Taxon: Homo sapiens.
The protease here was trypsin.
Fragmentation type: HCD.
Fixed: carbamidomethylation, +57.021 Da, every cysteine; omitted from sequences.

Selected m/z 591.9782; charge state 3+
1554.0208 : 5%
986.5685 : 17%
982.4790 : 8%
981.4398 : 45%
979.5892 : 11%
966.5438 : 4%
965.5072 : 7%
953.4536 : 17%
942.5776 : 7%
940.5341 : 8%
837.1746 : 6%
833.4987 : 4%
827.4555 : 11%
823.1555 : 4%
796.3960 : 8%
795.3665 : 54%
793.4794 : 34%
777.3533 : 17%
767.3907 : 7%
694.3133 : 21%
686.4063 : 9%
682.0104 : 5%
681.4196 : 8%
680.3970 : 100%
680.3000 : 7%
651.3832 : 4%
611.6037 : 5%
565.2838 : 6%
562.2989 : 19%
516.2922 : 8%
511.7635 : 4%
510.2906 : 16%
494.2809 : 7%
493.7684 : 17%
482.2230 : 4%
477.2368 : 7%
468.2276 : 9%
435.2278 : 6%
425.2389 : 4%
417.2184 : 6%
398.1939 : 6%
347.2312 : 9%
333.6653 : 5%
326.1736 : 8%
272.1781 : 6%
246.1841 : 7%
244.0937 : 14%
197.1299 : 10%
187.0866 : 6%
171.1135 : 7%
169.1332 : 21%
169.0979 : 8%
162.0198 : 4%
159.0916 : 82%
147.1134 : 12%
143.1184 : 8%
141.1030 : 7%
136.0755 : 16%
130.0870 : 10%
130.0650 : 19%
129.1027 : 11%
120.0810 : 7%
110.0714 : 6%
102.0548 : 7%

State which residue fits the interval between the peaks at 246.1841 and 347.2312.
The match is threonine (T): gap 101.0471, residue mass 101.0477.

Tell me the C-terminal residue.
Lysine, K.

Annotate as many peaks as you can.
  147.1134 y1
  246.1841 y2
  347.2312 y3
  510.2906 y4
  680.3970 y6
  793.4794 y7
  565.2838 b5
  694.3133 b6
  795.3665 b7
  981.4398 b8
  129.1027 y1-H2O
  130.0870 y1-NH3
  777.3533 b7-H2O
  482.2230 b8-H2O²⁺
  953.4536 a8
  143.1184 int(IG-CO)
  171.1135 int(IG)
  435.2278 int(GIYT)
  102.0548 E immonium
  136.0755 Y immonium
  159.0916 W immonium

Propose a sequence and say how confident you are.
SARSYETWIGIYTVK
Chance of being right: 99%
Alternative assignments: none

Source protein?
Mammalian ependymin-related protein 1 (EPDR1, Q9UM22), residues 156 to 170.

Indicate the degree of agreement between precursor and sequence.
Error +1.7 ppm vs. calculated m/z 591.9772.

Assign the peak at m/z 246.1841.
The m/z 246.1841 peak is y2, meaning the last 2 residues (VK), charge 1+.